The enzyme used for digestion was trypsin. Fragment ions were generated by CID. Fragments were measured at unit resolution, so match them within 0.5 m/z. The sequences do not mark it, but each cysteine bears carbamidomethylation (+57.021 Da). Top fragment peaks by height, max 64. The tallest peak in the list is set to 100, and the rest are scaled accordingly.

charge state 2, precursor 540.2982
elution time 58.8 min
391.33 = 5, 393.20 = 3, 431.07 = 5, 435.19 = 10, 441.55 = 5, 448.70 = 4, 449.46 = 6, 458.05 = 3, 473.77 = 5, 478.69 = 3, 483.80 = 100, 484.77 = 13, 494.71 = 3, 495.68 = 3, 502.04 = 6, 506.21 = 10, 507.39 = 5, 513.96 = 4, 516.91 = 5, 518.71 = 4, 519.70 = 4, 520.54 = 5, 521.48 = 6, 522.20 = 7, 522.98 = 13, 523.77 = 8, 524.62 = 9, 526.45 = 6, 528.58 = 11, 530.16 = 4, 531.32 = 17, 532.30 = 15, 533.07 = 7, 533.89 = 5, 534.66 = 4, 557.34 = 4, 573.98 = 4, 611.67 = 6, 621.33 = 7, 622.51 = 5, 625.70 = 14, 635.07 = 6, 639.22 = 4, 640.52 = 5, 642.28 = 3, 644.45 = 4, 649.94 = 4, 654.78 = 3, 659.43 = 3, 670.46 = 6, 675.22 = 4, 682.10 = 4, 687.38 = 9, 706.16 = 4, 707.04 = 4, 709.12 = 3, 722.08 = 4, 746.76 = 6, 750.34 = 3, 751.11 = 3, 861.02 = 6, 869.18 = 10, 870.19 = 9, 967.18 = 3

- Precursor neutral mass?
  1078.582 Da; that is (m/z − 1.00728) times 2.

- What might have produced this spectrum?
  1. IPYAELFAR	very strong

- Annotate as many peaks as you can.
  393.20 -> y3 | 435.19 -> y7++ | 483.80 -> y8++ | 506.21 -> y4 | 531.32 -> precursor-H2O++ | 687.38 -> b6 | 706.16 -> y6 | 869.18 -> y7